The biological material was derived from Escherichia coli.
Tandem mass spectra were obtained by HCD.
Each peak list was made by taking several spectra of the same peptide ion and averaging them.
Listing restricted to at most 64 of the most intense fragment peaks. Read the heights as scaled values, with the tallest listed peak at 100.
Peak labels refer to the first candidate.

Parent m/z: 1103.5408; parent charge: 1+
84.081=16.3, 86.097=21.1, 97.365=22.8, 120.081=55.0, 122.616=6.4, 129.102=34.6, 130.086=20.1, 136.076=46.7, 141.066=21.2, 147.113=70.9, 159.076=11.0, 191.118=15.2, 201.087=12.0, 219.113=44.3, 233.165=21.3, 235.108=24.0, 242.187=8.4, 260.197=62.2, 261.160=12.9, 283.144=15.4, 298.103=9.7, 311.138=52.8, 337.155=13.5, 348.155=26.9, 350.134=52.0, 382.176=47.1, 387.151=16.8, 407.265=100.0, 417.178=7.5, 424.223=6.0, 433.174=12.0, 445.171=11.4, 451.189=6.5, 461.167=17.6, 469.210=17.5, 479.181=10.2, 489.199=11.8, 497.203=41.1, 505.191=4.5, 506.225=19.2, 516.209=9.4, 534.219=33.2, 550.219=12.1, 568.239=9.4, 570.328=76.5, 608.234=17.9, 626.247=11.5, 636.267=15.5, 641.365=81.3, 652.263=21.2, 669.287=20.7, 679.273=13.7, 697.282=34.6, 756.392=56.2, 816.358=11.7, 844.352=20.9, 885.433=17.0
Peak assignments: 147.113: y1 | 260.197: y2 | 407.265: y3 | 570.328: y4 | 641.365: y5 | 756.392: y6 | 885.433: y7 | 219.113: b2 | 348.155: b3 | 534.219: b5 | 697.282: b6 | 844.352: b7 | 129.102: y1-H2O | 242.187: y2-H2O | 445.171: b4-H2O | 516.209: b5-H2O | 679.273: b6-H2O | 191.118: a2 | 506.225: a5 | 669.287: a6 | 816.358: a7 | 201.087: AE internal | 233.165: FI-CO internal | 235.108: AY internal | 261.160: FI internal | 283.144: YF-CO internal | 311.138: YF internal | 350.134: N[+0.9840]AY internal | 382.176: AYF internal | 387.151: AEN[+0.9840]A internal | 424.223: YFI internal | 479.181: EN[+0.9840]AY internal | 497.203: N[+0.9840]AYF internal | 84.081: K-NH3 immonium | 86.097: L/I immonium | 120.081: F immonium | 136.076: Y immonium
First choice: FAEN[+0.9840]AYFIK
Conf.: 99%
Mods: deamidation on N4
Elemental formula: C54H74N10O15
Intensity explained: 82%
Taxon: Escherichia coli
Order taken from the database: F1-A2